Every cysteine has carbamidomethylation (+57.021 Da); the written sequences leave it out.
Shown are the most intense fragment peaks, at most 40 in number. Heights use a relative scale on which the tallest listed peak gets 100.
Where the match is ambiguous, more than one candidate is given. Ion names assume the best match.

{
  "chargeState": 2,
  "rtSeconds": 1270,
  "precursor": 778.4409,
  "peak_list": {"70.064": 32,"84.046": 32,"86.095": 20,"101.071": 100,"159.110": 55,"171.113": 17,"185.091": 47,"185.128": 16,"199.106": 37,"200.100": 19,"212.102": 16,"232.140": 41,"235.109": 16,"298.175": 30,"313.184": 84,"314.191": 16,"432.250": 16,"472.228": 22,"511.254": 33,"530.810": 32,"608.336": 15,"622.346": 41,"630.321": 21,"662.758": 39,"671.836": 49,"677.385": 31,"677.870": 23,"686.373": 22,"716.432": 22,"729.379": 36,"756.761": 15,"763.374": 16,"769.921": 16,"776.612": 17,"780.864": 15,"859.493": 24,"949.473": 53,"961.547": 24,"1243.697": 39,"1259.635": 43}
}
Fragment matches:
| m/z | ion |
|---|---|
| 70.064 | imm P |
| 86.095 | imm L/I |
| 101.071 | imm Q |
| 185.128 | b2 |
| 232.140 | y2 |
| 313.184 | b3 |
| 432.250 | y4 |
| 622.346 | y13²⁺ |
| 677.385 | y14-H2O²⁺ |
| 677.870 | y14-NH3²⁺ |
| 686.373 | y14²⁺ |
| 769.921 | parent-NH3²⁺ |
| 859.493 | y9 |
| 1243.697 | y13 |
Top candidate: LAQPSVTSGVALSLGR (confidence 0.90)
Elemental formula: C67H118N20O22
Theoretical neutral mass: 1554.8730 Da
Explained intensity: 41%
Bonds covered: 5 of 15
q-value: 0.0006
Observed mass: 1554.867 Da
Order not shown by the fragments: L1-A2, P4-T7, S8-L12, S13-L14, G15-R16

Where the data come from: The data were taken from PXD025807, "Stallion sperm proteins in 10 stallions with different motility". Sample organism: Equus caballus. Protein digestion was performed with trypsin. Spectra were acquired by CID fragmentation.